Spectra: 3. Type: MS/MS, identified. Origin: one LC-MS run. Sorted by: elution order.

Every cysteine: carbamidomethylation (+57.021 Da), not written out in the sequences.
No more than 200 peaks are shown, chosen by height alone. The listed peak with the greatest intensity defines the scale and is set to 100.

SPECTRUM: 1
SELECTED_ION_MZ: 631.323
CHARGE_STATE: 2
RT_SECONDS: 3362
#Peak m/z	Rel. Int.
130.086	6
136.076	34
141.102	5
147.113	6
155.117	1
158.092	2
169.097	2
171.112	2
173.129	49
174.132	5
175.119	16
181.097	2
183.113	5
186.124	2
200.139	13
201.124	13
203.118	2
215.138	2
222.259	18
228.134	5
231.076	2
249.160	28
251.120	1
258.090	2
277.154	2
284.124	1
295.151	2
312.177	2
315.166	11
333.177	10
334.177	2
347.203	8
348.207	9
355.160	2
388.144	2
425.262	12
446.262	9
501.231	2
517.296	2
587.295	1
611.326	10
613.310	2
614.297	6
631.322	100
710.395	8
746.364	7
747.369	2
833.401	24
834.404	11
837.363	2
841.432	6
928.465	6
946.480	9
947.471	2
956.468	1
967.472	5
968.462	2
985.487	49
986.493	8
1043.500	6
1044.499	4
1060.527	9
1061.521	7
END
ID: YIGSMVADIHR
Probability correct: 0.99
Not ruled out: none close
Modifications: none; Calculated monoisotopic mass: 1260.6285 Da
Peak assignments:
* 136.08 = Imm-Y
* 158.09 = y1-NH3
* 171.11 = internal IG
* 175.12 = y1
* 249.16 = a2
* 277.15 = b2
* 295.15 = y2-NH3
* 312.18 = y2
* 425.26 = y3
* 611.33 = y5
* 631.32 = precursor 2+
* 710.40 = y6
* 841.43 = y7
* 928.47 = y8
* 967.47 = y9-H2O
* 968.46 = y9-NH3
* 985.49 = y9
* 986.49 = y9 13C

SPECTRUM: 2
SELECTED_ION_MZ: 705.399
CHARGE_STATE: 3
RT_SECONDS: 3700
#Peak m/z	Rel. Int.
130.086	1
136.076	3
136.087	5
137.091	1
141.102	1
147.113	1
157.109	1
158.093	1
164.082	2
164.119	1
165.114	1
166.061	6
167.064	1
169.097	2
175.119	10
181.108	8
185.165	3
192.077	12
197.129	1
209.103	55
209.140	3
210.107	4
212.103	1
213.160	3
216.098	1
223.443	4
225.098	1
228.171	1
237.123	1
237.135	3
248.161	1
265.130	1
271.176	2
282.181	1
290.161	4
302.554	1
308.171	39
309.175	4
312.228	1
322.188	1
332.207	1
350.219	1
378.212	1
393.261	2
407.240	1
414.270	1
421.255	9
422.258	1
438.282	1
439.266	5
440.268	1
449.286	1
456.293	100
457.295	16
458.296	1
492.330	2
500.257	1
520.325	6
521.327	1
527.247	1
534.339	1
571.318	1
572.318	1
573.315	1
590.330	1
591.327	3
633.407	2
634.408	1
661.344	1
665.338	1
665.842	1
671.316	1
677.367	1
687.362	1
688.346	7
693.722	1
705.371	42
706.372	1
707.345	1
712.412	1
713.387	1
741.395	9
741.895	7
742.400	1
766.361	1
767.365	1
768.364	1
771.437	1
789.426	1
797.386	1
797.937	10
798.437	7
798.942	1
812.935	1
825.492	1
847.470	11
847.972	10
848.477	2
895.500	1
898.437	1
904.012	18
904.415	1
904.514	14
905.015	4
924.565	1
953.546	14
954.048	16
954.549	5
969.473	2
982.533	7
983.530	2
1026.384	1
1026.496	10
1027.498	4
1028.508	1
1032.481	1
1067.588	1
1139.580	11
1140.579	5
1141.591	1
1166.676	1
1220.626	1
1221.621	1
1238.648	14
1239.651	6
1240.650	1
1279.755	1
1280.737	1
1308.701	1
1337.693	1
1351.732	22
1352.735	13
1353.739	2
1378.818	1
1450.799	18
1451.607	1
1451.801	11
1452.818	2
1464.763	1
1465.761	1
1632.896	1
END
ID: AHVIVIGATNRPNSIDPALR
Probability correct: 0.90
Not ruled out: none close
Modifications: none; Calculated monoisotopic mass: 2113.1756 Da
Peak assignments:
* 141.10 = internal PA-CO
* 157.11 = y1-H2O
* 158.09 = y1-NH3
* 169.10 = internal PA
* 175.12 = y1
* 181.11 = a2
* 185.17 = internal VI-CO
* 209.10 = b2
* 209.14 = internal HV-CO
* 210.11 = b2 13C
* 212.10 = internal PN
* 213.16 = internal VI
* 216.10 = internal TN
* 237.14 = internal HV
* 271.18 = y2-NH3
* 282.18 = internal PAL
* 290.16 = b3-H2O
* 308.17 = b3
* 309.18 = b3 13C
* 312.23 = internal VIV
* 350.22 = internal HVI
* 393.26 = a4
* 421.26 = b4
* 422.26 = b4 13C
* 438.28 = y4-H2O
* 439.27 = y4-NH3
* 440.27 = y4-NH3 13C
* 449.29 = internal HVIV
* 456.29 = y4
* 457.30 = y4 13C
* 458.30 = y4 13C2
* 492.33 = a5
* 520.33 = b5
* 521.33 = b5 13C
* 527.25 = internal PNSID
* 571.32 = y5
* 572.32 = y5 13C
* 633.41 = b6
* 634.41 = b6 13C
* 677.37 = y12 2+
* 741.40 = y14 2+
* 741.90 = y14 2+ 13C
* 742.40 = y14 2+ 13C2
* 771.44 = y7
* 789.43 = y15-NH3 2+
* 797.94 = y15 2+
* 798.44 = y15 2+ 13C
* 798.94 = y15 2+ 13C2
* 847.47 = y16 2+
* 847.97 = y16 2+ 13C
* 848.48 = y16 2+ 13C2
* 895.50 = y17-NH3 2+
* 904.01 = y17 2+
* 904.51 = y17 2+ 13C
* 905.02 = y17 2+ 13C2
* 953.55 = y18 2+
* 954.05 = y18 2+ 13C
* 954.55 = y18 2+ 13C2
* 982.53 = y9
* 983.53 = y9 13C
* 1464.76 = y14-NH3
* 1465.76 = y14-NH3 13C

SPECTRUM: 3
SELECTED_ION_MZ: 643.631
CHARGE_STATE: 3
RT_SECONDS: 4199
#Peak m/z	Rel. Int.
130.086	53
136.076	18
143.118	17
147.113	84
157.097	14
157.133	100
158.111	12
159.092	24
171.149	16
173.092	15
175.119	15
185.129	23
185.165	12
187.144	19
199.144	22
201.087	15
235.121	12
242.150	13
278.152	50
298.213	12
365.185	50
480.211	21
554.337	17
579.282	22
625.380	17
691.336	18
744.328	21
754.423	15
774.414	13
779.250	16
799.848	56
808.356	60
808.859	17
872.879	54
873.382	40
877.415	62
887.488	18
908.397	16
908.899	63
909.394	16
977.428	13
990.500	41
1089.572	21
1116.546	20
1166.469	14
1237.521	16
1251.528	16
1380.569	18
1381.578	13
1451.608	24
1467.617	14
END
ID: LAEQAERYEEMVDSMK
Probability correct: 0.99
Not ruled out: none close
Modifications: none; Calculated monoisotopic mass: 1927.8656 Da
Peak assignments:
* 130.09 = y1-NH3
* 136.08 = Imm-Y
* 147.11 = y1
* 157.13 = a2
* 173.09 = internal AE-CO
* 185.13 = b2
* 201.09 = internal AE
* 278.15 = y2
* 365.19 = y3
* 480.21 = y4
* 579.28 = y5
* 744.33 = y12 2+
* 799.85 = y13-NH3 2+
* 808.36 = y13 2+
* 808.86 = y13 2+ 13C
* 872.88 = y14 2+
* 873.38 = y14 2+ 13C
* 908.40 = y15 2+
Likely interfering peptide: VVVLWTANTER/2 at m/z 644.36, with y1 175.12, b2 199.14, b3 298.21, y6 691.34, y7 877.42, y8 990.50, y9 1089.57

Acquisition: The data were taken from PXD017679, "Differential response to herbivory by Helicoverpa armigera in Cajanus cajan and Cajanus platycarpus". This one is from Cajanus cajan. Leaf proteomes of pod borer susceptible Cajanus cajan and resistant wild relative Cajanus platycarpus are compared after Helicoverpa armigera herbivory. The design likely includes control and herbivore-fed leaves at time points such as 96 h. Leaf protein extraction, FASP digestion with trypsin, C18 stage-tip cleanup, LC-MS/MS on Q Exactive HF. Conditions of this sample: material: leaf. The protein sample was treated with trypsin for digestion. Recorded on Q Exactive HF.